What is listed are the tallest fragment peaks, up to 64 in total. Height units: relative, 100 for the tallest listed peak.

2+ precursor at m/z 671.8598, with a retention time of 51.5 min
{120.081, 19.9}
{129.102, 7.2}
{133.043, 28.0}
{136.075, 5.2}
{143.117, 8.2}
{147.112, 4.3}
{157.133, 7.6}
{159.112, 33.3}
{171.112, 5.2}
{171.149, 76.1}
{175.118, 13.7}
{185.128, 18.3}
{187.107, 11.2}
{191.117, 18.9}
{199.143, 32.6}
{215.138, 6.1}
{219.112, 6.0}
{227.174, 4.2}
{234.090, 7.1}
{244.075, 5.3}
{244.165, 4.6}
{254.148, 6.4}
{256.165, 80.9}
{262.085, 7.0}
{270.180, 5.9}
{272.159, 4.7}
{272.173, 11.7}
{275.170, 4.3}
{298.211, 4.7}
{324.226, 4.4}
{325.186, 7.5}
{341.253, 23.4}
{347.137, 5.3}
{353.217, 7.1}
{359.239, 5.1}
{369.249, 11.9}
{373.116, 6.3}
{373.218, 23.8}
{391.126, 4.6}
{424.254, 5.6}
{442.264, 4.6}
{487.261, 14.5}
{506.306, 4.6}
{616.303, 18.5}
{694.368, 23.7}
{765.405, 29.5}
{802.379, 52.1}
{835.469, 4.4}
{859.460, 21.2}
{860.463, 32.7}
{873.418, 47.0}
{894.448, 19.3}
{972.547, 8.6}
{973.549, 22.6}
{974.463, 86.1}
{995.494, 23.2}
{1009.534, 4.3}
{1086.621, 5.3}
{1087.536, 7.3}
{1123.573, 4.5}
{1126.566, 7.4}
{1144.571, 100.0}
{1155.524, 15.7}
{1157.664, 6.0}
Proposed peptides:
1. VVGLTAWENTPR [0.99]
Modifications: none | Molecular formula: C60H95N17O18 | Calculated mass: 1341.7041 Da | Mass error: +0.7 ppm | Bonds covered: 10 of 11 | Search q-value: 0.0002
Fragment annotation: int GL-CO at 143.12 | int GL at 171.11 | a2 at 171.15 | y1 at 175.12 | b2 at 199.14 | int LT at 215.14 | int GLT-H2O at 254.15 | b3 at 256.17 | int VGL at 270.18 | int GLT at 272.16 | y2 at 272.17 | a4 at 341.25 | b4 at 369.25 | y3 at 373.22 | y4 at 487.26 | y5 at 616.30 | y6 at 802.38 | y7 at 873.42 | y8 at 974.46 | y10-H2O at 1126.57 | y10 at 1144.57

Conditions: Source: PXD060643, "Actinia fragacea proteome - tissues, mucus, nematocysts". Sample source (organism): Actinia fragacea. Sample details: material: nematocysts; extract: SDT buffer protein extract, trypsin digest. The digesting enzyme was trypsin. The data come from Q Exactive HF.